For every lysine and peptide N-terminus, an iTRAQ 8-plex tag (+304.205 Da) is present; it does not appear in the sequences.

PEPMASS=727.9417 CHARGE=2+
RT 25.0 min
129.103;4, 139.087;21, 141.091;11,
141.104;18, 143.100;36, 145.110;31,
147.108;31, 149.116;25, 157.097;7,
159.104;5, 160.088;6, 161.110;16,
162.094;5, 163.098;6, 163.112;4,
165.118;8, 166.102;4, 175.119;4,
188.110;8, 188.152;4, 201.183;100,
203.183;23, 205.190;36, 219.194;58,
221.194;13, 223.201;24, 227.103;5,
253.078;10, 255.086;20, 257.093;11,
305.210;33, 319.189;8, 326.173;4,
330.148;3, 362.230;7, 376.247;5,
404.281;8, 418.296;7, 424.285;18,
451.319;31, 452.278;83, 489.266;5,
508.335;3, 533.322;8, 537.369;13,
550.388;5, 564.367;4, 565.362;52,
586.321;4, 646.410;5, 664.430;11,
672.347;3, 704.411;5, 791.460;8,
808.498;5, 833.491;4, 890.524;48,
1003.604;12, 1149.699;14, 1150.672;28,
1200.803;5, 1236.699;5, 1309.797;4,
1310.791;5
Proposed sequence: FLPEVNK
Probability correct: 0.95
Mods: only the fixed ones
Chemical formula: C54[13C]14H111N15[15N]2O17
Bonds covered: 5 of 6
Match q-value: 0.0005
Observed mass: 1453.869 Da
Residues the ladder does not order: P3-E4
Peak identities:
305.210 cleaved tag
424.285 a1
451.319 y1
452.278 b1
537.369 a2
565.362 b2
664.430 y3
791.460 b4
890.524 b5
1003.604 y6

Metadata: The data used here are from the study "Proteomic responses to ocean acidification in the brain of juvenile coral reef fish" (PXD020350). Taxon: Acanthochromis polyacanthus. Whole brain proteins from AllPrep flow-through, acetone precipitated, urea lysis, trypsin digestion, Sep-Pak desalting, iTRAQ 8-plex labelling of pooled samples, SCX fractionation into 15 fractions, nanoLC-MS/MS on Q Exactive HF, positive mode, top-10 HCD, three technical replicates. Experimental condition: material: whole brain; time: juvenile, 5 weeks old; extract: protein, tryptic peptides, SCX fractionated; mixed channels: control and elevated CO2 (short-term, long-term, inter-generational) for sensitive and tolerant parental phenotypes. The peptides come from proteins digested with trypsin. For these measurements the instrument was Q Exactive HF.